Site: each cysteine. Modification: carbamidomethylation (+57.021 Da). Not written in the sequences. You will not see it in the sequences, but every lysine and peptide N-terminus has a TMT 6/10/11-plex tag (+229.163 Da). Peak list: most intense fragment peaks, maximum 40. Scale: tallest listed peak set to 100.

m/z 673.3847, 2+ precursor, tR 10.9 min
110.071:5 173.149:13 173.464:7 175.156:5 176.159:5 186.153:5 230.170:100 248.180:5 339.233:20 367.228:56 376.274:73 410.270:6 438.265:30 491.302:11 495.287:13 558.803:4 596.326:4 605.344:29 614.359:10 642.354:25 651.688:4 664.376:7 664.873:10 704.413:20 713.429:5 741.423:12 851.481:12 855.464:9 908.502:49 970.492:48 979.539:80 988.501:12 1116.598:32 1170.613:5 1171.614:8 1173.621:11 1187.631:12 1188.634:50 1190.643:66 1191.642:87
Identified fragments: {"immonium H": 110.071, "whole tag": 230.170, "a1": 339.233, "b1": 367.228, "y1": 376.274, "a2": 410.270, "b2": 438.265, "y2": 491.302, "b3": 495.287, "y3": 605.344, "a4": 614.359, "b4": 642.354, "prec-H2O 2+": 664.376, "prec-NH3 2+": 664.873, "y4": 704.413, "a5": 713.429, "b5": 741.423, "y5": 851.481, "b6": 855.464, "y6": 908.502, "b7": 970.492, "y7": 979.539}
Call: HAGFVNDK
Probability correct: 99%
Calculated monoisotopic mass: 1344.7556 Da | Share of listed intensity explained: 65% | Bonds covered: 7 of 7 | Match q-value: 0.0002 | Source protein: Putative 60S ribosomal protein (CTHT_0070250, G0SHJ6) | Position in protein: 43-50 | Protein's organism: Chaetomium thermophilum | Order not shown by the fragments: none

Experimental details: Taxon: Thermochaetoides thermophila. Conditions of this sample: strain: CGMCC 3.17990; material: mycelium; medium: CCM medium; time: 3 days growth; temperature: 30, 50 and 55 °C mixed in one TMT set; fraction: 3. For digestion, trypsin was used. The spectra come from Q Exactive Plus, and fragmentation was by HCD.